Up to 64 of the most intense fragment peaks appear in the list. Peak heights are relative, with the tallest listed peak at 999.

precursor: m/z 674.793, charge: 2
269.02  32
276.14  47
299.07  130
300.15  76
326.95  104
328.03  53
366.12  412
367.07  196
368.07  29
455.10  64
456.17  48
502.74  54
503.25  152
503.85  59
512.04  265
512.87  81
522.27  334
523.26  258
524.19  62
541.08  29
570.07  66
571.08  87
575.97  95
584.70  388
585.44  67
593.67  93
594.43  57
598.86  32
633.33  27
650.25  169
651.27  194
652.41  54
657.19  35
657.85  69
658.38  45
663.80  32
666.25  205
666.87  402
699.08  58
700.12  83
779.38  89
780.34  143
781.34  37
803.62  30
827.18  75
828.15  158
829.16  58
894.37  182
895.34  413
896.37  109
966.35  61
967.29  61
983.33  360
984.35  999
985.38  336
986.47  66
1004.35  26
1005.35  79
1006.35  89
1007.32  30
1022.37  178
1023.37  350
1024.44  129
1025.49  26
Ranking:
1. YYQDEQRPSY: almost certain, 99%
PTMs: none
Monoisotopic mass: 1347.5731 Da
Bonds covered: 8 of 9
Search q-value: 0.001
Protein: 2-ketoglutarate ferredoxin oxidoreductase (Beta) (korB, F2Z6I7)
Position in protein: 266-275
Measured neutral mass: 1347.571 Da
Cleavage: one end was not made by the enzyme
Fragment assignments: y2 at 269.02, y3 at 366.12, y4 at 522.27, y5 at 650.25, y6 at 779.38, y7 at 894.37, y8 at 1022.37, y9^2 at 593.67, b2 at 326.95, b3 at 455.10, b4 at 570.07, b5 at 699.08, b6 at 827.18, b7 at 983.33, y8-H2O at 1004.35, y8-NH3 at 1005.35, b7-NH3 at 966.35, a2 at 299.07, b9^2 or y9-H2O^2 at 584.70

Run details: Organisms in this study: Halobacterium salinarum and Homo sapiens. Recorded for this sample: strain: NRC-1; material: gas vesicle-depleted cell lysate; medium: complex Halobacterium medium with trace metals (CM+). The peptides result from digestion with trypsin. Peptides were fragmented with CID and the spectra were recorded on LTQ Orbitrap. The fragment scans are low resolution (about ±0.5 m/z).